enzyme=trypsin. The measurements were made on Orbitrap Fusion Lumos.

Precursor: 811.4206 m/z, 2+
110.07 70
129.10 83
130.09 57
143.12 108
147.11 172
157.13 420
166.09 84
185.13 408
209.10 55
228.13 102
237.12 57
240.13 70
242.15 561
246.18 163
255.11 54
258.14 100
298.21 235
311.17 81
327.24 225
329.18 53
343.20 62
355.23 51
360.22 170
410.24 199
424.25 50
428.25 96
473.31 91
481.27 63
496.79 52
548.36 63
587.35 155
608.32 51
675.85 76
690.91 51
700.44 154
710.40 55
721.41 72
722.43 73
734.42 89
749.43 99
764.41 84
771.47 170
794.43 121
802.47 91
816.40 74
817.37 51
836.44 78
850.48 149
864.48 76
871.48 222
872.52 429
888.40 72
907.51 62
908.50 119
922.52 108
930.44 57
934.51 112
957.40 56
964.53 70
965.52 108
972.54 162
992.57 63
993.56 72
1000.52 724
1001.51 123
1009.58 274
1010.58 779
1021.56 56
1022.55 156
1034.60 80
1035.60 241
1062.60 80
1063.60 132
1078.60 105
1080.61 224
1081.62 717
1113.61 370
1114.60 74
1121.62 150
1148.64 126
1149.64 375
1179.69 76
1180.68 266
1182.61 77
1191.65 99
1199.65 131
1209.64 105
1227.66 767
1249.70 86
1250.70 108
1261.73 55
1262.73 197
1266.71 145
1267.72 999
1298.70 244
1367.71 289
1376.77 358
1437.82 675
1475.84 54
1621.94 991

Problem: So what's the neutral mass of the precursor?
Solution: That works out to 1620.827 Da: (m/z − 1.00728) × 2.

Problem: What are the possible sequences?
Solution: {"ALILHADHELNASAF": "high, 99%"}

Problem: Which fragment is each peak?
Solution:
110.07  immonium H
157.13  a2
166.09  y1
185.13  b2
237.12  y2
298.21  b3
548.36  b5
734.42  b7
871.48  b8
1000.52  b9
1113.61  b10
1199.65  a11
1209.64  b11-H2O
1227.66  b11
1298.70  b12
1367.71  b13-H2O